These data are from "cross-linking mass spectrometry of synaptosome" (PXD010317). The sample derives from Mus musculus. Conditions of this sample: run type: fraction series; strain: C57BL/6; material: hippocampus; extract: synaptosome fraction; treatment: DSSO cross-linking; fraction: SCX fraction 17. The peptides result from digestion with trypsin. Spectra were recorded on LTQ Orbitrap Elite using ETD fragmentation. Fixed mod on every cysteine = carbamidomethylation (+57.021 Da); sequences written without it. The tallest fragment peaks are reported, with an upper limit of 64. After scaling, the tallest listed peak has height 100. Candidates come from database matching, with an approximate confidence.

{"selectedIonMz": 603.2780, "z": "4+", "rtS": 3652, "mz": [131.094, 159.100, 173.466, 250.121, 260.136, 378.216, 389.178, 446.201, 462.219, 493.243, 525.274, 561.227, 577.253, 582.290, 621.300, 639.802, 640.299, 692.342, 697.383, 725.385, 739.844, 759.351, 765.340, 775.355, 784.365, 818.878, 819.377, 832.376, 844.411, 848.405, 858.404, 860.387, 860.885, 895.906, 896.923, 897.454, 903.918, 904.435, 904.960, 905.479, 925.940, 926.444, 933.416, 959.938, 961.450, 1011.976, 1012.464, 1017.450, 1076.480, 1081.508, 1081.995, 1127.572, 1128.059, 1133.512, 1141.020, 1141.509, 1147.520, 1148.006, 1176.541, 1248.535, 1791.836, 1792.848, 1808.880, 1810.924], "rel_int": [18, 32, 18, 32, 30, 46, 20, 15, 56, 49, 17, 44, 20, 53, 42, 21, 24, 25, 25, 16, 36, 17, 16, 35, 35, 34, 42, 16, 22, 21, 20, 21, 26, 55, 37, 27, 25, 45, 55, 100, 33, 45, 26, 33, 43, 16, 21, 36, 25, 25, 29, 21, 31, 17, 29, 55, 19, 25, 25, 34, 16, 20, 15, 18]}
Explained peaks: [(462.219, "y4"), (131.094, "z1 +K"), (260.136, "z2 +E"), (389.178, "z3 +E"), (446.201, "z4 +G"), (561.227, "z5 +D"), (775.355, "z7 +LT"), (832.376, "z8 +G"), (933.416, "z9 +T"), (1133.512, "z11 +AE"), (1248.535, "z12 +D"), (860.387, "z16²⁺"), (895.906, "z17²⁺ +A"), (959.938, "z18²⁺ +Q"), (640.299, "z18³⁺"), (1017.450, "z19²⁺ +D"), (1081.508, "z20²⁺ +K"), (250.121, "c2 +TM"), (378.216, "c3 +K"), (493.243, "c4 +D"), (621.300, "c5 +Q"), (692.342, "c6 +A"), (582.290, "c10²⁺"), (639.802, "c11²⁺ +D"), (739.844, "c13²⁺ +AE"), (818.878, "c15²⁺ +TG"), (925.940, "c17²⁺ +LT"), (1011.976, "c19²⁺ +DG"), (1076.480, "c20²⁺ +E"), (1141.020, "c21²⁺ +E"), (819.377, "c15²⁺ isotope"), (860.885, "z16²⁺ isotope"), (926.444, "c17²⁺ isotope")]
Top candidate: TMKDQALKDDDAETGLTDGEEK (99%)
Elemental formula: C97H160N26O43S; Monoisotopic mass: 2409.0853 Da; Intensity explained: 54%; Bonds covered: 15 of 21; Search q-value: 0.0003; From protein: Synaptotagmin-1 (Syt1, P46096); Location: 112-133; Species: Mus musculus; Observed mass: 2409.083 Da; Order taken from the database: T1-M2, L7-D10, A12-E13, L16-T17